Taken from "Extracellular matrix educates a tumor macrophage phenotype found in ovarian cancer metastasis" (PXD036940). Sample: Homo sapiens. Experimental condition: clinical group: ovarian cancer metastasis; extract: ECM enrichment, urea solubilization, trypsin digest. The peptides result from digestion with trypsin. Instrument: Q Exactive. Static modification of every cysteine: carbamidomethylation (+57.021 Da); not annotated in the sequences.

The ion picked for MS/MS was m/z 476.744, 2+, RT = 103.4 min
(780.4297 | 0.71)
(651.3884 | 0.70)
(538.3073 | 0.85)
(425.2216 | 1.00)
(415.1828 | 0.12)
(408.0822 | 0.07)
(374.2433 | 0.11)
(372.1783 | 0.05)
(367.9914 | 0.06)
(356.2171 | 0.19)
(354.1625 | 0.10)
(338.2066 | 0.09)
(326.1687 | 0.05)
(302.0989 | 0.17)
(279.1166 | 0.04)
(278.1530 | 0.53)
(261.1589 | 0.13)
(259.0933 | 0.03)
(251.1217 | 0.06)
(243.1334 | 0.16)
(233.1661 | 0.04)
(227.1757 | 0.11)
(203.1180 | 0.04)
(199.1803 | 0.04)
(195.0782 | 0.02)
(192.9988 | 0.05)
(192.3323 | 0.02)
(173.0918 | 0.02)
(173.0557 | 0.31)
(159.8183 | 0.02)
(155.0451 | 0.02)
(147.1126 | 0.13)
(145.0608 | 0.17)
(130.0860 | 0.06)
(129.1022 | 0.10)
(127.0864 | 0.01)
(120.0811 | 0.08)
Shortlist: {"[+43.0058]-EELLFMK": "90%"}
Mods: carbamylation on the N-terminus; Chemical formula: C43H69N9O13S; Calculated monoisotopic mass: 951.4736 Da; Bond coverage: 6 of 6; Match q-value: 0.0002; Source protein: Keratin, type I cytoskeletal 18 (KRT18, P05783); Position in protein: 208-214; Organism: Homo sapiens; Order not fixed by the main ion series: none
Ions assigned: 425.2216 [y3], 538.3073 [y4], 780.4297 [y6], 651.3884 [y5], 278.1530 [y2], 173.0557 [b1], 356.2171 [int. ELL], 302.0989 [b2], 145.0608 [a1], 243.1334 [int. EL], 261.1589 [int. LF], 147.1126 [y1], 415.1828 [b3], 374.2433 [int. LLF], 227.1757 [int. LL], 129.1022 [y1-H2O], 338.2066 [int. ELL-H2O], 120.0811 [imm. F], 130.0860 [y1-NH3], 251.1217 [int. FM-CO], 199.1803 [int. LL-CO], 233.1661 [int. LF-CO], 279.1166 [int. FM]